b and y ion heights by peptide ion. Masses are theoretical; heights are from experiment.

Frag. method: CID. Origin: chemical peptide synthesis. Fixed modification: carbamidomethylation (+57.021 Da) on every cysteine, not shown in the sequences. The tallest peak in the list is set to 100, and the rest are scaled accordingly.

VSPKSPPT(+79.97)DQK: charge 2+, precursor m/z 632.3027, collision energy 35
275.171 ... 26% (y2+)
390.198 ... 5% (y3+)
412.255 ... 3% (b4+)
490.726 ... 58% (y8++)
495.221 ... 1% (b9++)
499.287 ... 14% (b5+)
539.252 ... 100% (y9++)
559.250 ... 1% (b10++)
571.212 ... 3% (y4+)
582.768 ... 8% (y10++)
596.340 ... 5% (b6+)
668.265 ... 5% (y5+)
765.318 ... 19% (y6+)
852.350 ... 15% (y7+)
874.407 ... 3% (b8+)
980.445 ... 2% (y8+)
989.434 ... 13% (b9+)
1077.498 ... 4% (y9+)

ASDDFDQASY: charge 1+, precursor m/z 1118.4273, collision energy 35
389.130 ... 3% (b4+)
468.209 ... 6% (y4+)
536.199 ... 6% (b5+)
583.236 ... 6% (y5+)
651.226 ... 11% (b6+)
730.304 ... 4% (y6+)
779.284 ... 40% (b7+)
845.331 ... 2% (y7+)
850.321 ... 100% (b8+)
937.353 ... 73% (b9+)
960.358 ... 3% (y8+)
1047.390 ... 2% (y9+)

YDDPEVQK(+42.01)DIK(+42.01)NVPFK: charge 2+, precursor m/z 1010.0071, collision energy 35
391.234 ... 76% (y3+)
394.124 ... 1% (b3+)
490.302 ... 11% (y4+)
491.177 ... 6% (b4+)
509.230 ... 1% (b8++)
586.837 ... 3% (y9++)
604.345 ... 20% (y5+)
620.220 ... 10% (b5+)
623.285 ... 2% (b10++)
650.867 ... 2% (y10++)
700.401 ... 2% (y11++)
708.338 ... 2% (b11++)
719.288 ... 42% (b6+)
764.922 ... 3% (y12++)
774.451 ... 29% (y6+)
813.448 ... 100% (y13++)
814.894 ... 17% (b13++)
847.347 ... 26% (b7+)
863.420 ... 5% (b14++)
870.962 ... 21% (y14++)
887.535 ... 13% (y7+)
928.475 ... 2% (y15++)
936.954 ... 5% (b15++)
1002.562 ... 36% (y8+)
1017.452 ... 5% (b8+)
1132.479 ... 9% (b9+)
1172.667 ... 38% (y9+)
1245.563 ... 19% (b10+)
1300.726 ... 60% (y10+)
1399.794 ... 19% (y11+)
1415.669 ... 14% (b11+)
1528.837 ... 2% (y12+)
1529.712 ... 11% (b12+)
1625.890 ... 1% (y13+)
1628.780 ... 79% (b13+)
1855.944 ... 1% (y15+)
1872.901 ... 3% (b15+)

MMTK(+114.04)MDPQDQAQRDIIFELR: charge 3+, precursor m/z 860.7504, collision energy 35
263.088 ... 2% (b2+)
288.203 ... 11% (y2+)
364.136 ... 2% (b3+)
417.246 ... 1% (y3+)
475.201 ... 8% (b7++)
531.309 ... 3% (y8++)
564.314 ... 5% (y4+)
595.338 ... 2% (y9++)
606.274 ... 10% (b4+)
630.857 ... 5% (y10++)
677.398 ... 9% (y5+)
694.886 ... 55% (y11++)
696.291 ... 1% (b11++)
737.314 ... 13% (b5+)
752.399 ... 9% (y12++)
790.482 ... 9% (y6+)
838.371 ... 7% (b13++)
852.341 ... 9% (b6+)
864.955 ... 100% (y14++)
895.885 ... 3% (b14++)
905.509 ... 4% (y7+)
922.469 ... 84% (y15++)
952.427 ... 4% (b15++)
987.989 ... 67% (y16++)
1008.969 ... 2% (b16++)
1077.453 ... 2% (b8+)
1082.503 ... 2% (b17++)
1109.058 ... 36% (y17++)
1147.024 ... 14% (b18++)
1159.582 ... 26% (y18++)
1192.479 ... 5% (b9+)
1203.566 ... 1% (b19++)
1225.102 ... 2% (y19++)
1320.538 ... 1% (b10+)

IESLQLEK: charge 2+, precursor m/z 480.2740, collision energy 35
147.113 ... 1% (y1+)
243.134 ... 37% (b2+)
276.155 ... 2% (y2+)
330.166 ... 3% (b3+)
389.239 ... 4% (y3+)
517.298 ... 4% (y4+)
571.309 ... 2% (b5+)
630.382 ... 5% (y5+)
684.393 ... 1% (b6+)
717.414 ... 100% (y6+)
813.435 ... 4% (b7+)
846.457 ... 12% (y7+)

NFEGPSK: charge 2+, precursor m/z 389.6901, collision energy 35
147.113 ... 3% (y1+)
234.145 ... 54% (y2+)
262.119 ... 44% (b2+)
331.198 ... 4% (y3+)
332.669 ... 11% (y6++)
517.262 ... 100% (y5+)
632.267 ... 1% (b6+)
664.330 ... 5% (y6+)

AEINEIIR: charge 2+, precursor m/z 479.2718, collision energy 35
175.119 ... 18% (y1+)
201.087 ... 48% (b2+)
288.203 ... 25% (y2+)
314.171 ... 16% (b3+)
379.232 ... 31% (y6++)
401.287 ... 22% (y3+)
428.214 ... 7% (b4+)
443.753 ... 8% (y7++)
530.330 ... 17% (y4+)
557.257 ... 10% (b5+)
644.373 ... 66% (y5+)
670.341 ... 9% (b6+)
757.457 ... 100% (y6+)
783.425 ... 14% (b7+)

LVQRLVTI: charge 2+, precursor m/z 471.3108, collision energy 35
213.160 ... 13% (b2+)
233.150 ... 63% (y2+)
332.218 ... 5% (y3+)
341.218 ... 9% (b3+)
355.240 ... 6% (b6++)
365.235 ... 3% (y6++)
405.763 ... 46% (b7++)
414.769 ... 22% (y7++)
445.302 ... 2% (y4+)
497.319 ... 3% (b4+)
601.403 ... 6% (y5+)
610.404 ... 10% (b5+)
709.472 ... 100% (b6+)
729.462 ... 36% (y6+)
810.520 ... 21% (b7+)
828.530 ... 1% (y7+)

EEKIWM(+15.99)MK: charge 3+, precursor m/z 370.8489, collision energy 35
147.113 ... 12% (y1+)
213.098 ... 8% (y3++)
278.153 ... 36% (y2+)
306.138 ... 100% (y4++)
343.679 ... 44% (b5++)
362.680 ... 28% (y5++)
425.189 ... 96% (y3+)
426.727 ... 48% (y6++)
482.717 ... 68% (b7++)
491.248 ... 8% (y7++)
611.268 ... 72% (y4+)
686.351 ... 4% (b5+)

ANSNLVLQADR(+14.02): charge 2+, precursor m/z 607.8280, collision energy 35
186.087 ... 2% (b2+)
189.135 ... 5% (y1+)
273.119 ... 2% (b3+)
304.162 ... 13% (y2+)
375.199 ... 27% (y3+)
387.162 ... 3% (b4+)
414.751 ... 3% (y7++)
471.772 ... 1% (y8++)
500.246 ... 50% (b5+)
503.257 ... 45% (y4+)
515.288 ... 18% (y9++)
572.309 ... 4% (y10++)
599.315 ... 91% (b6+)
616.341 ... 100% (y5+)
712.399 ... 11% (b7+)
715.410 ... 74% (y6+)
828.494 ... 15% (y7+)
840.457 ... 12% (b8+)
911.495 ... 7% (b9+)
942.537 ... 11% (y8+)
1026.521 ... 6% (b10+)
1029.569 ... 15% (y9+)

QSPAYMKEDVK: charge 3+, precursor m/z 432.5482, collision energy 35
147.113 ... 4% (y1+)
216.098 ... 3% (b2+)
245.629 ... 1% (y4++)
246.181 ... 100% (y2+)
309.676 ... 2% (y5++)
361.208 ... 69% (y3+)
375.197 ... 13% (y6++)
403.697 ... 2% (b7++)
456.728 ... 14% (y7++)
490.251 ... 2% (y4+)
492.247 ... 10% (y8++)
525.732 ... 31% (b9++)
540.773 ... 34% (y9++)
547.251 ... 2% (b5+)
575.266 ... 3% (b10++)
584.289 ... 5% (y10++)
618.346 ... 1% (y5+)

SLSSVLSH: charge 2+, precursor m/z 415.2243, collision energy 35
201.123 ... 37% (b2+)
243.109 ... 3% (y2+)
288.155 ... 6% (b3+)
315.166 ... 2% (y6++)
356.193 ... 13% (y3+)
371.708 ... 1% (y7++)
375.187 ... 1% (b4+)
455.261 ... 4% (y4+)
474.256 ... 6% (b5+)
542.293 ... 9% (y5+)
587.340 ... 2% (b6+)
629.325 ... 100% (y6+)

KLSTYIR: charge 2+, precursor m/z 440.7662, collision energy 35
175.119 ... 4% (y1+)
242.186 ... 7% (b2+)
288.203 ... 2% (y2+)
329.218 ... 1% (b3+)
451.266 ... 4% (y3+)
552.314 ... 8% (y4+)
639.346 ... 100% (y5+)
706.413 ... 4% (b6+)
752.430 ... 79% (y6+)

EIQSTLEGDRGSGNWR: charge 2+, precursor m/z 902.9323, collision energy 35
361.198 ... 5% (y2+)
371.193 ... 4% (b3+)
458.225 ... 5% (b4+)
475.241 ... 3% (y3+)
502.736 ... 42% (y9++)
532.263 ... 8% (y4+)
567.258 ... 5% (y10++)
619.295 ... 9% (y5+)
623.800 ... 7% (y11++)
637.305 ... 5% (b12++)
665.815 ... 5% (b13++)
672.356 ... 5% (b6+)
674.324 ... 10% (y12++)
676.316 ... 63% (y6+)
717.840 ... 15% (y13++)
781.869 ... 14% (y14++)
801.399 ... 8% (b7+)
832.417 ... 91% (y7+)
838.411 ... 100% (y15++)
858.420 ... 7% (b8+)
947.444 ... 2% (y8+)
973.447 ... 13% (b9+)
1004.466 ... 25% (y9+)
1129.548 ... 18% (b10+)
1133.508 ... 3% (y10+)
1186.570 ... 12% (b11+)
1273.602 ... 4% (b12+)
1330.623 ... 11% (b13+)
1347.640 ... 3% (y12+)
1434.672 ... 1% (y13+)
1444.666 ... 6% (b14+)
1630.746 ... 12% (b15+)